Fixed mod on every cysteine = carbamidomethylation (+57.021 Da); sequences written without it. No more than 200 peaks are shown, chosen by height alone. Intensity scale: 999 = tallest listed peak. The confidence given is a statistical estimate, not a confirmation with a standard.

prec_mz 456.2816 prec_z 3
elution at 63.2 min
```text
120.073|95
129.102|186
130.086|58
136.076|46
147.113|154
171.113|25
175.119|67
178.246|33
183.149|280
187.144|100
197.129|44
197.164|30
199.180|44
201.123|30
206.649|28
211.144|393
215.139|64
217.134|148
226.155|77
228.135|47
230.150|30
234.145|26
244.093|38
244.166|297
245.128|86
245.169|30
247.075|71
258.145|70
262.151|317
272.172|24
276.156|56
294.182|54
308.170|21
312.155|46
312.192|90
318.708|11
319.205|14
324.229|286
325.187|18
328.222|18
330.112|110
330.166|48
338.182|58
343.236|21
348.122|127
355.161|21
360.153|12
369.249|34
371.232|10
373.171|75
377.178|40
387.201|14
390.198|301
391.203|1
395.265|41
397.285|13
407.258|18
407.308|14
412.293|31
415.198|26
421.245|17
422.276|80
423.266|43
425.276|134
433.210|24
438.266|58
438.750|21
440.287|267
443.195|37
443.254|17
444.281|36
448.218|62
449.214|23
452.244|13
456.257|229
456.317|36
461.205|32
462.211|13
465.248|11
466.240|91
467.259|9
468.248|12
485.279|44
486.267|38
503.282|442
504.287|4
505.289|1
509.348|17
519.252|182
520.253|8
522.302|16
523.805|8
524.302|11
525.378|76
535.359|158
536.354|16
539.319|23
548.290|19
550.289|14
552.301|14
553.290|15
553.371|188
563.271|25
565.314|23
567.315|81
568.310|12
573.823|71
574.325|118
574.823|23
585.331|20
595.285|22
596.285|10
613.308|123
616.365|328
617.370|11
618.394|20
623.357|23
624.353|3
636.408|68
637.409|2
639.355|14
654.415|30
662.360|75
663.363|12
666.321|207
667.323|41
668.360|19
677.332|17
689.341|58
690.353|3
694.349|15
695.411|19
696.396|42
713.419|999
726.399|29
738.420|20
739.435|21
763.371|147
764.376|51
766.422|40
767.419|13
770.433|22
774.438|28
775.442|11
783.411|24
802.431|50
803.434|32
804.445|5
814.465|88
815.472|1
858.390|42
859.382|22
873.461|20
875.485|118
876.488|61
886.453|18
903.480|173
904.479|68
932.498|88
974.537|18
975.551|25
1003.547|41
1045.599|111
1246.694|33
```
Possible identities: {"KTPIITPLINEK": "secure"}
Theoretical neutral mass: 1365.8232 Da; Bond coverage: 9 of 11; Protein match: Uncharacterized protein (g.10496, A0A1B6FNT3)
Assignments: 129.102 -> y1-H2O | 130.086 -> y1-NH3 | 147.113 -> y1 | 230.150 -> b2 | 258.145 -> y2-H2O | 276.156 -> y2 | 294.182 -> internal TPI-H2O | 312.192 -> internal TPI | 318.708 -> b6-H2O++ | 324.229 -> internal PII | 328.222 -> internal IIT | 373.171 -> y3-NH3 | 390.198 -> y3 | 391.203 -> y3 13C | 412.293 -> a4 | 422.276 -> b4-H2O | 425.276 -> internal TPII | 440.287 -> b4 | 503.282 -> y4 | 504.287 -> y4 13C | 505.289 -> y4 13C2 | 525.378 -> a5 | 535.359 -> b5-H2O | 553.371 -> b5 | 567.315 -> internal PLINE | 616.365 -> y5 | 617.370 -> y5 13C | 636.408 -> b6-H2O | 637.409 -> b6-H2O 13C | 654.415 -> b6 | 695.411 -> y6-H2O | 696.396 -> y6-NH3 | 713.419 -> y6 | 814.465 -> y7 | 815.472 -> y7 13C

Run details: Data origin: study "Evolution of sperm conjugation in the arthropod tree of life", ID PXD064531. The proteins had been digested by trypsin. The experiment used Orbitrap Fusion Lumos as its mass spectrometer.